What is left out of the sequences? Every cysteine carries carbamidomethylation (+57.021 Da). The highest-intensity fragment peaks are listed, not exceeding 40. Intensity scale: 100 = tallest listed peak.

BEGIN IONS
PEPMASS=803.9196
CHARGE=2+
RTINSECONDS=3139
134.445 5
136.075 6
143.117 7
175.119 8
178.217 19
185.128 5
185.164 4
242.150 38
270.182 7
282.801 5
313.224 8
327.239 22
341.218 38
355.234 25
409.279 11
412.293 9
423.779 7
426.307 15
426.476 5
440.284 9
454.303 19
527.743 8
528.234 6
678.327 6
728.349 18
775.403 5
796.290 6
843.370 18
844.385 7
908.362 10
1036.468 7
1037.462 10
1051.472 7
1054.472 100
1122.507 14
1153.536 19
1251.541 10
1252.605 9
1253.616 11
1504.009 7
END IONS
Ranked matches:
1. LAGIVVPNDGNCHLK (very strong)
Mods: only the fixed ones
Calculated mass: 1605.8297 Da
Intensity explained: 67%
Species: Homo sapiens
Neutral mass: 1605.825 Da
Order not shown by the fragments: L1-A2, P7-N8, G10-K15
Interpreted peaks:
- 728.349: y_6
- 843.370: y_7
- 1054.472: y_9
- 527.743: y_9 2+
- 1153.536: y_10
- 1252.605: y_11
- 185.128: b_2
- 242.150: b_3
- 355.234: b_4
- 454.303: b_5
- 1036.468: y_9-H2O
- 327.239: a_4
- 426.307: a_5
- 270.182: GIV internal
- 341.218: AGIV internal
- 409.279: IVVP internal
- 1253.616: y_11 13C

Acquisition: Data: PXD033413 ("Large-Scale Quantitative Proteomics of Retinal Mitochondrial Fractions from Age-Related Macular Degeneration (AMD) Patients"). The sample under study is from Homo sapiens. Recorded for this sample: material: retinal pigment epithelium, organelle-enriched fraction; clinical group: early AMD (Minnesota Grading System stage 2). Digestion protease: trypsin. Tandem mass spectra were obtained on Orbitrap Fusion Lumos.